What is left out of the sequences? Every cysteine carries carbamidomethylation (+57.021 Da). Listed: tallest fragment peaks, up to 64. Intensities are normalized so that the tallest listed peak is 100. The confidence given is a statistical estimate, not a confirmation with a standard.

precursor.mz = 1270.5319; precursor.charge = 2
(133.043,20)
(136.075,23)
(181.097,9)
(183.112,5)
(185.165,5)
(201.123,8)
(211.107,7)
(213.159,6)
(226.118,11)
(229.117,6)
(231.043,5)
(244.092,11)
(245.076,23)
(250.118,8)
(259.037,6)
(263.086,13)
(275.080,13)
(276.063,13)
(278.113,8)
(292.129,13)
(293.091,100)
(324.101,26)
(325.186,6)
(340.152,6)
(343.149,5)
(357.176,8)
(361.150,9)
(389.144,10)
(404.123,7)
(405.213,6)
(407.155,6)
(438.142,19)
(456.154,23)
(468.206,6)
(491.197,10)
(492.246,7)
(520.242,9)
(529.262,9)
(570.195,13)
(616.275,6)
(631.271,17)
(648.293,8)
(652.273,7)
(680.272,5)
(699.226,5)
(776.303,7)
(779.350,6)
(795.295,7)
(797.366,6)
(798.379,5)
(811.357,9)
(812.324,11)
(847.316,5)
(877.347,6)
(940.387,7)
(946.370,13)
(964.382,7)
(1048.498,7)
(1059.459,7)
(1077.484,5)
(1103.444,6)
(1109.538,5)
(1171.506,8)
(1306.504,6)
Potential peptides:
1) IVDQCCTSICSLYQLENYCN (very high)
PTMs: only the fixed ones
Chemical formula: C104H162N28O38S4
Monoisotopic mass: 2539.0488 Da
Mass error: +0.2 ppm
Cleavages seen: 11 of 19
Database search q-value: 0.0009
Observed mass: 2539.049 Da
Residues whose order the peaks leave open: I1-V2, D3-C5, I9-L12, L15-E16, C19-N20
Matched peaks:
293.091	y2
136.075	immonium Y
456.154	y3
133.043	immonium C(cam)
438.142	y3-H2O
275.080	y2-H2O
570.195	y4
946.370	b8-H2O
276.063	y2-NH3
812.324	y6
389.144	internal ENY-H2O
520.242	internal LENY
361.150	internal SIC
357.176	internal LEN
795.295	y6-NH3
1059.459	b9-H2O
492.246	internal SLYQ
964.382	b8
776.303	b6
404.123	internal DQC
940.387	y7
407.155	internal ENY
1306.504	b11-H2O
616.275	b5
405.213	internal LYQ
1103.444	y8
877.347	b7
213.159	b2
185.165	a2

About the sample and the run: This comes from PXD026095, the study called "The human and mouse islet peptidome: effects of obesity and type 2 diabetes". Species listed for the study: Homo sapiens and Mus musculus. Was there a digestion step? No, the peptides were measured without protease treatment. Source instrument: Q Exactive.